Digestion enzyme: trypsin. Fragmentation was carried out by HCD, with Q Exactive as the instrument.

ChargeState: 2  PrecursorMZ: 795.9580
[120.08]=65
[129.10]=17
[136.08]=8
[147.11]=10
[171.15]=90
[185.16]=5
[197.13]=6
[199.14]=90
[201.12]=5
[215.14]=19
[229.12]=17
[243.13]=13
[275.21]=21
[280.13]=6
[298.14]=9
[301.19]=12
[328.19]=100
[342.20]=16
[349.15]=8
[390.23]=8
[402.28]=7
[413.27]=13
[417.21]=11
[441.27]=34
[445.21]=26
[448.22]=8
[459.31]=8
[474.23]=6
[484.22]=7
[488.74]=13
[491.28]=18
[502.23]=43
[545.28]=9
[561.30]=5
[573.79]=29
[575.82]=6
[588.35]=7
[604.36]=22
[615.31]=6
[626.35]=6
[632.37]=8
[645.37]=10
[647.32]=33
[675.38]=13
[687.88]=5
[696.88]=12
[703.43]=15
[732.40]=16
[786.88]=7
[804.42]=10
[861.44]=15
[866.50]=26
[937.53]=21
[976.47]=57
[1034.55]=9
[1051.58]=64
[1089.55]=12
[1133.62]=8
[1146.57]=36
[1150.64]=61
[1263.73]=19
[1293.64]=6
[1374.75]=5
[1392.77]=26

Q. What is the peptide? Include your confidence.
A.
1) VVEIVNAYVLTDKK, high, 99%

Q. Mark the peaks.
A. y1 147.11, y2 275.21, y3 390.23, y4 491.28, y5 604.36, y6 703.43, y7 866.50, y8 937.53, y9 1051.58, y10 1150.64, y10 2+ 575.82, y11 1263.73, y11 2+ 632.37, y12 1392.77, y12 2+ 696.88, b2 199.14, b3 328.19, b4 441.27, y1-H2O 129.10, y9-NH3 1034.55, y10-NH3 1133.62, y12-H2O 1374.75, y12-H2O 2+ 687.88, a2 171.15, a4 413.27, LT-H2O internal 197.13, VE-CO internal 201.12, LT internal 215.14, VE internal 229.12, EI internal 243.13, VEI internal 342.20, NAY internal 349.15, VNAY internal 448.22, immonium Y 136.08

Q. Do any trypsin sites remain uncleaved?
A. The number of missed sites is 1: after K13.

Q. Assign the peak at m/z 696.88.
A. m/z 696.88 corresponds to y12 2+, i.e. the last 12 residues (EIVNAYVLTDKK), charge 2+.

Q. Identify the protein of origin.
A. Major vault protein alpha (mvpA, P34118, Dictyostelium discoideum), residues 211 to 224.

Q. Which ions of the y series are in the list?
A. y1, y2, y3, y4, y5, y6, y7, y8, y9, y10, y11 and y12.